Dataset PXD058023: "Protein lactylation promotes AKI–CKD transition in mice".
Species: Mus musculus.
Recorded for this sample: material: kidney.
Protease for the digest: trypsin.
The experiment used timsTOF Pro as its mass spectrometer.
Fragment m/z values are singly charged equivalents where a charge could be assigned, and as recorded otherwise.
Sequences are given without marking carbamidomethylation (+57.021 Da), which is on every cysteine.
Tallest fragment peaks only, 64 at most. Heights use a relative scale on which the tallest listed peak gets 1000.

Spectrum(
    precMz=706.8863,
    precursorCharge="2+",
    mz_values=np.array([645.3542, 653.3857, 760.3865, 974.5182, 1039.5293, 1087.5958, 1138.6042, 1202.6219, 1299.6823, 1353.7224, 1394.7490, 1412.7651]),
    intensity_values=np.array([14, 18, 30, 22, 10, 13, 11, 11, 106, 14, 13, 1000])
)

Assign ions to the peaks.
645.3542  y6
760.3865  y7 +D
974.5182  y8 +K[hydroxyisobutyryl]
1087.5958  y9 +L
1202.6219  y10 +D
1299.6823  y11 +P
653.3857  b5
1039.5293  b9
1138.6042  b10 +V
1412.7651  p

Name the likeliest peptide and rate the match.
LPDLK[hydroxyisobutyryl]DAEAVQK 90%

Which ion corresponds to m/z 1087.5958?
m/z 1087.5958 is identified as y9, representing the last 9 residues (LKDAEAVQK), charge 1+.